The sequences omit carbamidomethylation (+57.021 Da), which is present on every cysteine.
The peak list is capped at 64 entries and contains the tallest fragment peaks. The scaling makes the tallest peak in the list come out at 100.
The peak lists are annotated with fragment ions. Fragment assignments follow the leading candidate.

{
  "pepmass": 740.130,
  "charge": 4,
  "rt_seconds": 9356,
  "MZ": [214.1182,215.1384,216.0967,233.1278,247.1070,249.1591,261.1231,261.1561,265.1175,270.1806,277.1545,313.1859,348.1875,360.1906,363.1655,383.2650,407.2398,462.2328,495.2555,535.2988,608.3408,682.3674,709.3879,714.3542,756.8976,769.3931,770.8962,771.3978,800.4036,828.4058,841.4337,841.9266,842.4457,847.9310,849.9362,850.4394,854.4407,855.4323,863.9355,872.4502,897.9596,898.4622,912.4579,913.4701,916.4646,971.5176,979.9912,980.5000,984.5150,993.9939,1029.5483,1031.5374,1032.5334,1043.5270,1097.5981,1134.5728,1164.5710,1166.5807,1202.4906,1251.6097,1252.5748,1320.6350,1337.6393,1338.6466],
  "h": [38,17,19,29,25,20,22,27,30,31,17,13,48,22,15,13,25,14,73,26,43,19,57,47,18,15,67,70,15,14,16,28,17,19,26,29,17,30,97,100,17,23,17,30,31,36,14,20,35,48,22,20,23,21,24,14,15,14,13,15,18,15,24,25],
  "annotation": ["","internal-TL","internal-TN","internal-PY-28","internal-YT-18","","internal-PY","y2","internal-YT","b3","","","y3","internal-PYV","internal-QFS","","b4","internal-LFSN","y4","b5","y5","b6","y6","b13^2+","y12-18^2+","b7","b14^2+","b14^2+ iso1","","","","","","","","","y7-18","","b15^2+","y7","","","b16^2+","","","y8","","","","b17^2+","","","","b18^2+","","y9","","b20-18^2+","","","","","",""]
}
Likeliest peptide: GVLHQFSGTETNRIWPYVYTLFSNK
Assignment confidence: confident
Alternatives: n/a
Share of listed intensity explained: 62% | Bond coverage: 16 of 24 | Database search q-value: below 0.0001 | Observed mass: 2956.491 Da | Order not fixed by the main ion series: G1-L3, G8-R13, N24-K25

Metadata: This one is from Mus musculus. The sample: genotype: wild type. The peptides come from proteins digested with trypsin. Which instrument and fragmentation? Q Exactive Plus and HCD.